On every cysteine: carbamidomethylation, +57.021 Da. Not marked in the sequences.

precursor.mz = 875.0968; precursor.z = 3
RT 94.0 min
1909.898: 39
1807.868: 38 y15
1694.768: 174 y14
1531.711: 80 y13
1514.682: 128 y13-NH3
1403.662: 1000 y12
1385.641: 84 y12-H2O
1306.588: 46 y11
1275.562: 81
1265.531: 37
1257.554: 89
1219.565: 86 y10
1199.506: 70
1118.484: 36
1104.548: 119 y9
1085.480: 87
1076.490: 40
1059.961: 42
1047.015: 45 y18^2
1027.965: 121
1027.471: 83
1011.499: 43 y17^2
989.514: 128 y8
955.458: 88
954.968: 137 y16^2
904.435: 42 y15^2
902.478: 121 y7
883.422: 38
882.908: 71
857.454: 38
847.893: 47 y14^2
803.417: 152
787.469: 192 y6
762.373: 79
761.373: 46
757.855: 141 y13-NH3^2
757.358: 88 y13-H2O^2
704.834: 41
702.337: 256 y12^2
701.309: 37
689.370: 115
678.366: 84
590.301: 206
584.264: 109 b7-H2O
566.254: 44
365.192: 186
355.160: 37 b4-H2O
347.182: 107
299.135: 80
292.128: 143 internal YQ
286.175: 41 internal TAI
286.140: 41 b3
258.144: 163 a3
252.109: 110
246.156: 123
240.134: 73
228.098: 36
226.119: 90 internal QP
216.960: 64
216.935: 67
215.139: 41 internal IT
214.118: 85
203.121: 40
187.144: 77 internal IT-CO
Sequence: N(deam)GLSGTAITLYQPSDDSDIRELEK
P(correct): 95%
Chemical formula: C111H179N29O44 | Protein match: DEAD-box ATP-dependent RNA helicase CshB (cshB, A0AAX1JZX5) | Protein's organism: Streptococcus mutans | Neutral mass: 2622.269 Da | Order taken from the database: N1-L3, S4-T6, I19-K24

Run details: The origin of the sample is Streptococcus mutans serotype C. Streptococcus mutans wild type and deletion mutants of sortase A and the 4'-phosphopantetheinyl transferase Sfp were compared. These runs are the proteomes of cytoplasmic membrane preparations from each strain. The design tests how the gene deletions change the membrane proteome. Sample details: material: cytoplasmic membrane; medium: Terleckyj defined medium; genotype: srtA deletion. Digest: trypsin. Spectra from Q Exactive HF.